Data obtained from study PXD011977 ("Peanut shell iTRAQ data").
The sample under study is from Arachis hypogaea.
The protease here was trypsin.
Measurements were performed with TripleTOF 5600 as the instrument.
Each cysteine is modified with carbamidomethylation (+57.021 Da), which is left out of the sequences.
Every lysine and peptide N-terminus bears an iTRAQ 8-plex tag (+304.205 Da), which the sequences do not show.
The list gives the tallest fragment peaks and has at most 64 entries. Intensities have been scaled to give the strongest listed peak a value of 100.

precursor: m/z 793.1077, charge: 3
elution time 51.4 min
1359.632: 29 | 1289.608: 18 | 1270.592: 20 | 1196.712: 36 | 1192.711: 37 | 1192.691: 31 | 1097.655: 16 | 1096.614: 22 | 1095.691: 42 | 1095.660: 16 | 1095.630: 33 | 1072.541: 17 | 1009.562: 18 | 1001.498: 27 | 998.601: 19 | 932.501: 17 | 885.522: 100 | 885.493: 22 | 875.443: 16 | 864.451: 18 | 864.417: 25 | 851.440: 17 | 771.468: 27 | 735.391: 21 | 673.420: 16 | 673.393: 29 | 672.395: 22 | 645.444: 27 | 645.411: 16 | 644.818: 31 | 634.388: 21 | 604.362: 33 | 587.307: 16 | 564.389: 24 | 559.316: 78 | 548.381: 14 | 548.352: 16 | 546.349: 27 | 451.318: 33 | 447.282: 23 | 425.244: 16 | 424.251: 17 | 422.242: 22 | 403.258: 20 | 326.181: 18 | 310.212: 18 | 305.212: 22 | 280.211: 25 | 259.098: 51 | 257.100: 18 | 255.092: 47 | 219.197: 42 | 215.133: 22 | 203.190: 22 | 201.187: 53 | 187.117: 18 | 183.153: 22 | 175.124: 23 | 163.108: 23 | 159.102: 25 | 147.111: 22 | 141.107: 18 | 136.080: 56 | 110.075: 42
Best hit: GIEMEHATDALIDLIK, probability 90%
Molecular formula: C91[13C]14H177N25[15N]2O32S; Theoretical neutral mass: 2376.3184 Da; Mass error: -7.2 ppm; Species: Arachis hypogaea; Neutral mass: 2376.301 Da; Order not shown by the fragments: G1-E3, L11-I15
What each peak is:
1359.632: 29 = b10 | 1289.608: 18 = ? | 1270.592: 20 = b9-H2O | 1196.712: 36 = ? | 1192.711: 37 = ? | 1192.691: 31 = ? | 1097.655: 16 = ? | 1096.614: 22 = ? | 1095.691: 42 = ? | 1095.660: 16 = ? | 1095.630: 33 = ? | 1072.541: 17 = b7 | 1009.562: 18 = ? | 1001.498: 27 = b6 | 998.601: 19 = ? | 932.501: 17 = ? | 885.522: 100 = ? | 885.493: 22 = ? | 875.443: 16 = ? | 864.451: 18 = b5 | 864.417: 25 = ? | 851.440: 17 = ? | 771.468: 27 = ? | 735.391: 21 = b4 | 673.420: 16 = ? | 673.393: 29 = ? | 672.395: 22 = ? | 645.444: 27 = ? | 645.411: 16 = ? | 644.818: 31 = b9++ | 634.388: 21 = ? | 604.362: 33 = b3 | 587.307: 16 = b8++ | 564.389: 24 = ? | 559.316: 78 = ? | 548.381: 14 = ? | 548.352: 16 = ? | 546.349: 27 = ? | 451.318: 33 = y1 | 447.282: 23 = ? | 425.244: 16 = ? | 424.251: 17 = ? | 422.242: 22 = ? | 403.258: 20 = ? | 326.181: 18 = ? | 310.212: 18 = ? | 305.212: 22 = cleaved tag | 280.211: 25 = ? | 259.098: 51 = ? | 257.100: 18 = ? | 255.092: 47 = ? | 219.197: 42 = ? | 215.133: 22 = ? | 203.190: 22 = ? | 201.187: 53 = ? | 187.117: 18 = ? | 183.153: 22 = ? | 175.124: 23 = ? | 163.108: 23 = ? | 159.102: 25 = ? | 147.111: 22 = ? | 141.107: 18 = ? | 136.080: 56 = ? | 110.075: 42 = ?